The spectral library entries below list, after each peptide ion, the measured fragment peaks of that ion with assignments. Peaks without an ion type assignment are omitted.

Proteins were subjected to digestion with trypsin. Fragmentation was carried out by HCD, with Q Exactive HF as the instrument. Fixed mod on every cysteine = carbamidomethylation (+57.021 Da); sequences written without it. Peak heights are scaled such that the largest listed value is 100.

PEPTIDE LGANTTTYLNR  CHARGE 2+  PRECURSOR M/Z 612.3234
171.113	63	b2
175.119	93	y1
547.263	100	y10-NH3++
565.308	36	y4
666.362	70	y5
767.405	93	y6
868.448	60	y7
982.500	44	y8
1110.553	38	y10
How sure: very strong, 99%

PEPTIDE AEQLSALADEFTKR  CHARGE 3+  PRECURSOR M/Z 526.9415
101.071	45	imm. Q
102.055	36	imm. E
131.081	11	SA-CO internal
157.133	15	AL-CO internal
159.076	13	SA internal
173.092	100	a2
175.119	25	y1
185.128	7	AL internal
201.087	72	b2
214.155	33	QL-CO internal
240.097	15	EQ-H2O internal
242.149	15	QL internal
254.150	21	LSA-H2O internal
258.108	6	EQ internal
272.161	29	LSA internal
329.144	45	b3
398.204	13	y6++
404.262	18	y3
433.720	28	y7++
490.264	41	y8++
551.331	22	y4
569.298	70	y10++
625.839	40	y11++
680.371	35	y5
680.862	32	y12-H2O++
681.359	53	y12-NH3++
795.399	58	y6
866.439	91	y7
979.517	36	y8
1050.559	19	y9
1137.587	38	y10
How sure: very strong, 99%

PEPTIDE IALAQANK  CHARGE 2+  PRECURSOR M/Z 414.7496
101.071	4	imm. Q
129.102	29	y1-H2O
130.086	5	y1-NH3
147.113	9	y1
157.134	92	a2
185.128	92	b2
200.103	11	AQ internal
244.130	4	y2-NH3
261.155	21	y2
271.140	3	AQA internal
298.212	9	b3
313.186	8	LAQ internal
332.191	20	y3
384.223	9	ALAQ internal
442.241	9	y4-H2O
443.225	11	y4-NH3
460.251	21	y4
531.288	63	y5
627.348	4	y6-NH3
644.372	100	y6
715.410	86	y7
How sure: very strong, 99%